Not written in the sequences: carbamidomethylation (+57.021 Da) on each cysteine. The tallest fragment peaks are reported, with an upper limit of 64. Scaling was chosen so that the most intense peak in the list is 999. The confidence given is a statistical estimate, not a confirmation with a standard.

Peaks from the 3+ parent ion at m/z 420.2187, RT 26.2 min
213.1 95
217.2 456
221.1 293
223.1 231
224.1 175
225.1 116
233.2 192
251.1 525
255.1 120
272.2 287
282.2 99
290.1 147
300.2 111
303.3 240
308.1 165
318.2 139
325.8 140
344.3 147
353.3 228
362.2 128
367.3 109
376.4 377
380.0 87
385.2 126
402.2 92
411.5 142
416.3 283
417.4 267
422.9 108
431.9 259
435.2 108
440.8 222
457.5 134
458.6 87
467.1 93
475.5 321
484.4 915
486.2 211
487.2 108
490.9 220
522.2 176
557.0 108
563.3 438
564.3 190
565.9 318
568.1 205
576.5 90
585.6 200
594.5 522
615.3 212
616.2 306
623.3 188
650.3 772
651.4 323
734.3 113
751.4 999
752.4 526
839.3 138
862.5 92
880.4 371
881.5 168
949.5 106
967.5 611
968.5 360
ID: AGYSETSFIRK
Assignment confidence: very high
Protein: Uncharacterized isomerase YfhB (yfhB, O31570) | Location: 43-53 | Neutral mass: 1257.634 Da | Stretches of unproven order: R10-K11
Peak identities:
251.1 y6+++
282.2 y4++
303.3 y2
325.8 y5++
376.4 y6++
416.3 y3
440.8 y7++
484.4 y8++
557.0 b10++ or y9-H2O++
563.3 y4
564.3 y4 iso1
565.9 y9++
594.5 y10++
650.3 y5
651.4 y5 iso1
751.4 y6
752.4 y6 iso1
880.4 y7
881.5 y7 iso1
967.5 y8
968.5 y8 iso1

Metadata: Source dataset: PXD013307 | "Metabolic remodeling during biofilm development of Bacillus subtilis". Sample species: Bacillus subtilis subsp. subtilis NCIB 3610 = ATCC 6051 = DSM 10. The sample: strain: NCIB 3610; material: pellicle biofilm cells; time: 28 h. Protease used: trypsin. Acquired with HCD fragmentation. MS2 resolution: low (0.5 m/z tolerance).